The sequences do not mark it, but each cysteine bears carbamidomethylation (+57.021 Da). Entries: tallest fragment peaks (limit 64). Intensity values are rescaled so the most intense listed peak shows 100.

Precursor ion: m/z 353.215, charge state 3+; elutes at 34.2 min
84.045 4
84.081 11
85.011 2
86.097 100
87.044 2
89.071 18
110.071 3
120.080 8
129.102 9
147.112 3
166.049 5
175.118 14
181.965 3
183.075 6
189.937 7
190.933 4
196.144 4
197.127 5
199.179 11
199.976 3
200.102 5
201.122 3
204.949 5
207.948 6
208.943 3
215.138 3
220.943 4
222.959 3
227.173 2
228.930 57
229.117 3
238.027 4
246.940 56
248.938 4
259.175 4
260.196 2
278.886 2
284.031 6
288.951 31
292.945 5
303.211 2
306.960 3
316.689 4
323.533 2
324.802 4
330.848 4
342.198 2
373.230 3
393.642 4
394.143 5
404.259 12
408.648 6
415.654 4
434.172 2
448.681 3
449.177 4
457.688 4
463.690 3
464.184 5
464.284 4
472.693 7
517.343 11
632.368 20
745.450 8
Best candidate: AQLLDITKR
Estimated probability: 99%
Mods: none
Molecular formula: C46H84N14O14
Calculated monoisotopic mass: 1056.6291 Da
Cleavages seen: 7 of 8
Protein match: L-2-hydroxyglutarate oxidase (NITMOv2_3317, A0A0K2GFH2)
Protein positions: 347-355
Precursor neutral mass: 1056.623 Da
Ions assigned:
mz,ion
86.097,immonium L/I
632.368,y5
175.118,y1
404.259,y3
517.343,y4
84.081,immonium K-NH3
745.450,y6
183.075,b2-NH3
200.102,b2
84.045,immonium Q-NH3
316.689,y5 2+
259.175,y4 2+
373.230,y6 2+
303.211,y2
342.198,LLD internal

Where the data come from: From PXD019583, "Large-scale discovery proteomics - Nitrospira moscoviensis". Biological source: Nitrospira moscoviensis. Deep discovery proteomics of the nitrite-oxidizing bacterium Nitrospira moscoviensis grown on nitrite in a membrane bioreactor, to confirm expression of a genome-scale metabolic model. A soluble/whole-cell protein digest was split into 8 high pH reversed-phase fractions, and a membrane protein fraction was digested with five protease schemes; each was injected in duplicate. Sample conditions: run type: fraction series; strain: M-1; genome: NZ_CP011801.1; material: cells; medium: NOB mineral salts medium with nitrite; setting: membrane bioreactor, steady state; extract: soluble protein fraction, high pH reversed-phase fractionated; fraction: high pH fraction 4. Digestion: trypsin. These spectra were measured on Q Exactive.